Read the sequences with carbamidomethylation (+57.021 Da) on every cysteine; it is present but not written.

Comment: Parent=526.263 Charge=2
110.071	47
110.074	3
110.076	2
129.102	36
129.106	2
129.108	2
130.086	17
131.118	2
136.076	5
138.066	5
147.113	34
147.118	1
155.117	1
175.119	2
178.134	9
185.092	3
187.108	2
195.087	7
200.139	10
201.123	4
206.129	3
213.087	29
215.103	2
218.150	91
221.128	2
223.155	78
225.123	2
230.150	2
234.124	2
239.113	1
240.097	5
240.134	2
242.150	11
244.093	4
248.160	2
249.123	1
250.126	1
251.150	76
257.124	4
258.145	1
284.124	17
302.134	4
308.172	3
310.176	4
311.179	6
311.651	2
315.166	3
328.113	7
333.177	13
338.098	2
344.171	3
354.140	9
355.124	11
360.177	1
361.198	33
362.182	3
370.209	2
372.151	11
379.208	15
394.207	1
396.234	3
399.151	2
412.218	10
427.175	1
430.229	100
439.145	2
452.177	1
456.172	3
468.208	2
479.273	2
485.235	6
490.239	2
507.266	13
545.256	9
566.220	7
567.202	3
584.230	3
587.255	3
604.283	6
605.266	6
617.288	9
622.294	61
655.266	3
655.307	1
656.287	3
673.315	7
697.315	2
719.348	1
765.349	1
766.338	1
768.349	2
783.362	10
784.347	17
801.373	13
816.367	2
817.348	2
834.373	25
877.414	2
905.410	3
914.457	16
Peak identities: y1 147.113, y2 218.150, y3 333.177, y4 430.229, y5 545.256, y6 673.315, y7 801.373, y8 914.457, b2 251.150, b3 379.208, b4 507.266, b5 622.294, b5++ 311.651, b6 719.348, b6++ 360.177, b7 834.373, b8 905.410, y1-H2O 129.102, y1-NH3 130.086, y2-H2O 200.139, y2-NH3 201.123, y3-H2O 315.166, y4-H2O 412.218, y6-H2O 655.307, y6-NH3 656.287, y7-H2O 783.362, y7-NH3 784.347, b3-H2O 361.198, b3-NH3 362.182, b4-NH3 490.239, b5-H2O 604.283, b5-NH3 605.266, b7-H2O 816.367, b7-NH3 817.348, a2 223.155, a4 479.273, a8 877.414, DP-CO internal 185.092, DP internal 213.087, LQ internal 242.150, QD internal 244.093, QQ internal 257.124, PDA internal 284.124, DPD internal 328.113, LQQ internal 370.209, QQD internal 372.151, DPDA internal 399.151, QDPD internal 456.172, LQQD internal 485.235, imm(H) 110.071
Peptide candidates:
1. HLQQDPDAK	secure, 99%
PTMs: none
Molecular formula: C44H70N14O16
Calculated mass: 1050.5094 Da
Explained intensity: 85%
Bonds covered: 8 of 8
Organism: Homo sapiens
Measured neutral mass: 1050.511 Da
Residues whose order the peaks leave open: none

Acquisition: The biological material was derived from Homo sapiens. Fragmented by HCD.